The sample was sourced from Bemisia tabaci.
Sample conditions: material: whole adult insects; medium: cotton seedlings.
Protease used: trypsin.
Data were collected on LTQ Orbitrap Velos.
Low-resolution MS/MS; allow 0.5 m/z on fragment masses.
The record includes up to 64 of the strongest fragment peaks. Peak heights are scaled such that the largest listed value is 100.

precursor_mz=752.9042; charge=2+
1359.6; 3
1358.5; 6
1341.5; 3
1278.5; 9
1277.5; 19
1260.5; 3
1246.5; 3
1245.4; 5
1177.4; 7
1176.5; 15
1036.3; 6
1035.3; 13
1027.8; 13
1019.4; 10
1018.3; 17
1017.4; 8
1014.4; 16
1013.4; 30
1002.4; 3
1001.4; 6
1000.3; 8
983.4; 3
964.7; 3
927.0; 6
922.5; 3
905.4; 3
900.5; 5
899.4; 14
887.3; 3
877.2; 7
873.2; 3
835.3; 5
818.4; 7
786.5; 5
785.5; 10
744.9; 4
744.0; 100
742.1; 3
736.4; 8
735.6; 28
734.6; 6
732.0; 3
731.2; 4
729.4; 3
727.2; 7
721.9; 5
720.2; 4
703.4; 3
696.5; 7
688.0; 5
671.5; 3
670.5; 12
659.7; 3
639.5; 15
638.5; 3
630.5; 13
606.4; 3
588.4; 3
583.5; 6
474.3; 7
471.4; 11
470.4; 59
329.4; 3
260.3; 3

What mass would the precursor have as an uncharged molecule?
That works out to 1503.794 Da: (m/z − 1.00728) × 2.

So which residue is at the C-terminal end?
The residue is lysine (K).

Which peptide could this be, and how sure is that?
{"INTYNNDSLPIIK": "almost certain"}

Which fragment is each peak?
260.3 y2, 470.4 y4, 471.4 y4 M+1, 474.3 b4-H2O, 583.5 y5, 630.5 y11-H2O²⁺, 639.5 y11²⁺, 670.5 y6, 671.5 y6 M+1, 720.2 b6, 744.0 precursor-H2O²⁺, 785.5 y7, 786.5 y7 M+1, 835.3 b7, 899.4 y8, 900.5 y8 M+1, 905.4 b8-NH3, 922.5 b8, 1013.4 y9, 1014.4 y9 M+1, 1017.4 b9-H2O, 1018.3 b9-NH3, 1019.4 b9-NH3 M+1, 1035.3 b9, 1036.3 b9 M+1, 1176.5 y10, 1177.4 y10 M+1, 1245.4 b11, 1246.5 b11 M+1, 1260.5 y11-NH3, 1277.5 y11, 1278.5 y11 M+1, 1341.5 b12-NH3, 1358.5 b12, 1359.6 b12 M+1

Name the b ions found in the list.
b6, b7, b8, b9, b11 and b12.

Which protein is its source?
UMP-CMP kinase (BEMITA_LOCUS673, A0A9P0G1F3), residues 168 to 180.

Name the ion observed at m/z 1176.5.
m/z 1176.5 is y10: the last 10 residues (YNNDSLPIIK), charge 1+.